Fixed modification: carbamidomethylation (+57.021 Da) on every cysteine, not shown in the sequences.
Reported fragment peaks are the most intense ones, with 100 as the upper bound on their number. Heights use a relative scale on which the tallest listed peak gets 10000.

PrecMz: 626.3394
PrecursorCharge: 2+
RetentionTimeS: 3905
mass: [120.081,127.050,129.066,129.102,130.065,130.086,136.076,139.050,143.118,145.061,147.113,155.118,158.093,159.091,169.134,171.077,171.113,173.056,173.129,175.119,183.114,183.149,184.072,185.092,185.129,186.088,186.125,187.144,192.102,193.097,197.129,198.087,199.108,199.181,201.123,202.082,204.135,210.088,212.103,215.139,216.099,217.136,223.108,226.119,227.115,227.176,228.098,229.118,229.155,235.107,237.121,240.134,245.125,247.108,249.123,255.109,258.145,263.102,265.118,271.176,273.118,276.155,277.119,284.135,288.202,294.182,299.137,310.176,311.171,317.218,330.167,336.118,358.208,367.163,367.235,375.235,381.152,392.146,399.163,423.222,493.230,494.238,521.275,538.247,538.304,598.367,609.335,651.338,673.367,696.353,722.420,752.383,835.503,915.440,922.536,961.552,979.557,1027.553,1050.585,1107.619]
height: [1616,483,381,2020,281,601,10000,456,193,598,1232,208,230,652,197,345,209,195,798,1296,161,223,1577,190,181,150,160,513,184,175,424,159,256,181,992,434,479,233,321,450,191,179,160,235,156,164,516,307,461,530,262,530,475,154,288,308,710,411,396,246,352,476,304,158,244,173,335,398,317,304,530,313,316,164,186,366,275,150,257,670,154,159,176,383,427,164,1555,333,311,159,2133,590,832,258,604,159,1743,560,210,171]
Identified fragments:
| m/z | ion |
|---|---|
| 175.119 | y(1) +R |
| 288.202 | y(2) +L |
| 375.235 | y(3) +S |
| 538.304 | y(4) +Y |
| 609.335 | y(5) +A |
| 722.420 | y(6) +L |
| 835.503 | y(7) +I |
| 922.536 | y(8) +S |
| 979.557 | y(9) +G |
| 1050.585 | y(10) +A |
| 1107.619 | y(11) +G |
| 145.061 | b(2) +GS |
| 202.082 | b(3) +G |
| 273.118 | b(4) +A |
| 158.093 | y(1)-NH3 |
| 271.176 | y(2)-NH3 |
| 358.208 | y(3)-NH3 |
| 521.275 | y(4)-NH3 |
| 961.552 | y(9)-H2O |
| 127.050 | b(2)-H2O |
| 184.072 | b(3)-H2O |
| 255.109 | b(4)-H2O |
| 399.163 | b(6)-H2O |
| 245.125 | a(4) |
| 129.066 | internal GA |
| 173.129 | internal SI-CO |
| 183.114 | internal SI-H2O |
| 185.129 | internal LA |
| 186.088 | internal GAG |
| 198.087 | internal SGA-H2O |
| 199.181 | internal IL-CO |
| 201.123 | internal SI |
| 216.099 | internal SGA |
| 227.176 | internal IL |
| 235.107 | internal AY |
| 240.134 | internal GSI-H2O |
| 258.145 | internal GSI |
| 136.076 | imm(Y) |
Peptide matches:
  GSGAGSILAYSLR (99%)
Chemical formula: C54H90N16O18
Bond coverage: 11 of 12
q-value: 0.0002
Source protein: DNA polymerase III subunit alpha (dnaE, Q73IZ1)
Protein positions: 362-374
Precursor neutral mass: 1250.664 Da
Stretches of unproven order: G1-S2

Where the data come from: This sample is of Treponema denticola ATCC 35405 origin. Recorded for this sample: strain: ATCC 35405. The proteins had been digested by trypsin. Measured on Q Exactive.